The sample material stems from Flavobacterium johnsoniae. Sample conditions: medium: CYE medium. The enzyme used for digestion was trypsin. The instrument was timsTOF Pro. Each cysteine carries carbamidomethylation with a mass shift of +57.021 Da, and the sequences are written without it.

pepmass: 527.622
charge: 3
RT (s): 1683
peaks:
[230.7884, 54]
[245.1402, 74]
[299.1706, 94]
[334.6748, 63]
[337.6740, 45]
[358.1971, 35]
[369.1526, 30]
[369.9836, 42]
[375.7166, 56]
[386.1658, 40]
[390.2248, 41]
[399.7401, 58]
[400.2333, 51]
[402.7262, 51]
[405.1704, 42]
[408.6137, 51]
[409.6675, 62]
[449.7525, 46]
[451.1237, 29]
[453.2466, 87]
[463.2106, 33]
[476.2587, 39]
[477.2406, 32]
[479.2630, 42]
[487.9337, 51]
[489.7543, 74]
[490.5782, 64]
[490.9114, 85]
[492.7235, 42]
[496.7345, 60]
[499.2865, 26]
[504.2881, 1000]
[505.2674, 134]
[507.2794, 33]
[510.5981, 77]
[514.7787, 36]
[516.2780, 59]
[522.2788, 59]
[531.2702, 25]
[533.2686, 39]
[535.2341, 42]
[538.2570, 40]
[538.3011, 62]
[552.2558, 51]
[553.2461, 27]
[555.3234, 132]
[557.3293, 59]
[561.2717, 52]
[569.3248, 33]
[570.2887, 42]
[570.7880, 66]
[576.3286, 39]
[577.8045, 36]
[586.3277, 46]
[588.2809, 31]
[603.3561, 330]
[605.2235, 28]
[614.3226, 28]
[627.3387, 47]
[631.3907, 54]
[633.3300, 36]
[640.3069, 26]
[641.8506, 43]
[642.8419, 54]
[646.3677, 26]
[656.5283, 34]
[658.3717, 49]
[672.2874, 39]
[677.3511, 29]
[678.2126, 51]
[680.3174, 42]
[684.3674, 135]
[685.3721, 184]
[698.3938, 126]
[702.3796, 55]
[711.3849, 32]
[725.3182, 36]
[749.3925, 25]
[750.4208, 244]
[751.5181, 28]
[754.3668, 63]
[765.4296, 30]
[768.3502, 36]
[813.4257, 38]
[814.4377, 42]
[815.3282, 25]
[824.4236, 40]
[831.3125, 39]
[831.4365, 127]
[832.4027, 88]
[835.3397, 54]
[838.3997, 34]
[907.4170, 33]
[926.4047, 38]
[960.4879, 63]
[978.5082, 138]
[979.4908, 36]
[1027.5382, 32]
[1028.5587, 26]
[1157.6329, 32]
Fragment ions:
y4	504.29
y5 +V	603.36
y6 +F	750.42
y6^2	375.72
y9^2 +QEF	577.80
y10^2 +K	641.85
y11^2 +I	698.39
b3 +GQI	299.17
b5 +KQ	555.32
b6 +E	684.37
b7 +F	831.44
b8 +F	978.51
b8^2	489.75
y3-NH3	400.23
y5-NH3	586.33
y8-NH3^2	505.27
y10-NH3^2	633.33
b5-NH3	538.30
b7-H2O	813.43
b8-H2O	960.49
IKQE internal	499.29
KQEF internal	533.27
Putative IDs:
* GQIKQEFFVSNKR | secure, 99%
Calculated mass: 1579.8471 Da
Neutral mass: 1579.844 Da
Residues the ladder does not order: G1-Q2, S10-R13